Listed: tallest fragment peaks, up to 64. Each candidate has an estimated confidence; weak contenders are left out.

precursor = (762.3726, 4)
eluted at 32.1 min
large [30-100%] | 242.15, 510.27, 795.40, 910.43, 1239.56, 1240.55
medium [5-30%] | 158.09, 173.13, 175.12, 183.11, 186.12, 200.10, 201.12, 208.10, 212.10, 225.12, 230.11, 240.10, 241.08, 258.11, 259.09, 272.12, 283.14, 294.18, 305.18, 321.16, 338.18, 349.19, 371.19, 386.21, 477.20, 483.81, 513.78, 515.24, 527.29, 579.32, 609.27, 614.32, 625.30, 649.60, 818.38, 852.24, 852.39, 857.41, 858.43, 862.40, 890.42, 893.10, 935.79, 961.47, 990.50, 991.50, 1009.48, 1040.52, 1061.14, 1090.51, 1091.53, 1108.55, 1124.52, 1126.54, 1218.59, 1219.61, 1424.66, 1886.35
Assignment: IQEVTGARPYTDKYGKDDVDGIDTAYR
Chance of being right: 99%
Close rivals: -
PTMs: none | Precursor mass error: -2.2 ppm | Explained intensity: 62% | Bond coverage: 13 of 26 | Protein match: Alanine--tRNA ligase (ALA1, A0A175W3M3) | Position in protein: 363-389 | Order taken from the database: I1-Q2, V4-D12, K13-Y14, G15-K16, G21-I22, T24-A25
Assigned peaks: 158.09 is y1-NH3 | 173.13 is int. VT-CO | 175.12 is y1 | 183.11 is int. VT-H2O | 186.12 is int. GK | 201.12 is int. VT | 212.10 is int. TGA-H2O | 225.12 is b2-NH3 | 230.11 is int. TGA | 240.10 is int. QE-H2O | 242.15 is b2 | 258.11 is int. QE | 272.12 is int. VDG | 321.16 is y2-NH3 | 338.18 is y2 | 349.19 is int. KYG | 371.19 is b3 | 510.27 is y4 | 625.30 is y5 | 795.40 is y7 | 858.43 is y15^2 | 910.43 is y8 | 935.79 is y25^3 | 1009.48 is y9 | 1124.52 is y10 | 1126.54 is b20^2 | 1239.56 is y11 | 1424.66 is y13

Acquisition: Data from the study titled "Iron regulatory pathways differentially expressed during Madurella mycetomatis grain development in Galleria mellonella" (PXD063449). Biological source: Madurella mycetomatis. Recorded for this sample: strain: MM55; material: mycelia; treatment: iron limitation; time: 7 days; medium: iron-deplete yeast nitrogen base with glucose and glutamine, pH 6.5; extract: SDS lysate, FASP tryptic digest. The proteins had been digested by trypsin. Mass spectrometer Q Exactive, fragmentation HCD.